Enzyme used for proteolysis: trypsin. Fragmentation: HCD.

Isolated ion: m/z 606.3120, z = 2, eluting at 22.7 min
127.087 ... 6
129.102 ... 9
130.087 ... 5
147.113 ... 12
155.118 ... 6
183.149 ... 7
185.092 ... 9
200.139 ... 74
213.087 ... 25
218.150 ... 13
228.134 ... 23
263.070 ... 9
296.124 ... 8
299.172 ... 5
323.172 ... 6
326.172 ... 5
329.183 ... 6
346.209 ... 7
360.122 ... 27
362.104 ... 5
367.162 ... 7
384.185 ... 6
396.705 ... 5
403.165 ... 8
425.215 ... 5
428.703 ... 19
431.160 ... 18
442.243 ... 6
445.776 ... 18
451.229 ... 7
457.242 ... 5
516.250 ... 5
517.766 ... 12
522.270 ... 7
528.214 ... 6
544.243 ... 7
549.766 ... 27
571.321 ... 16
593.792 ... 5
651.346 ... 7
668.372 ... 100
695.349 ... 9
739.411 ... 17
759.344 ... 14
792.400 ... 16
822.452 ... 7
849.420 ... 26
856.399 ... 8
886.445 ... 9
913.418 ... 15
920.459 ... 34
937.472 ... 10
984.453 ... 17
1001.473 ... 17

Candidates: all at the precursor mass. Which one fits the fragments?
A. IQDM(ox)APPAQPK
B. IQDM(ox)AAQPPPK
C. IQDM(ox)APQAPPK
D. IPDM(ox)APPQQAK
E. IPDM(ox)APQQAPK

Best fit: D

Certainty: very high, 99%
Ions assigned: 129.102 is y1-H2O, 130.087 is y1-NH3, 147.113 is y1, 183.149 is a2, 200.139 is y2-H2O, 218.150 is y2, 323.172 is int(PPQ), 326.172 is b3, 329.183 is y3-NH3, 346.209 is y3, 360.122 is int(PDM(ox)), 425.215 is int(PQQA), 431.160 is int(PDM(ox)A), 451.229 is int(PPQQ), 457.242 is y4-NH3, 516.250 is a5, 517.766 is y10-CH4SO++, 522.270 is int(PPQQA), 528.214 is int(PDM(ox)AP), 544.243 is b5, 549.766 is y10++, 571.321 is y5, 651.346 is y6-NH3, 668.372 is y6, 739.411 is y7, 822.452 is y8-CH4SO, 886.445 is y8, 937.472 is y9-CH4SO, 984.453 is y9-NH3, 1001.473 is y9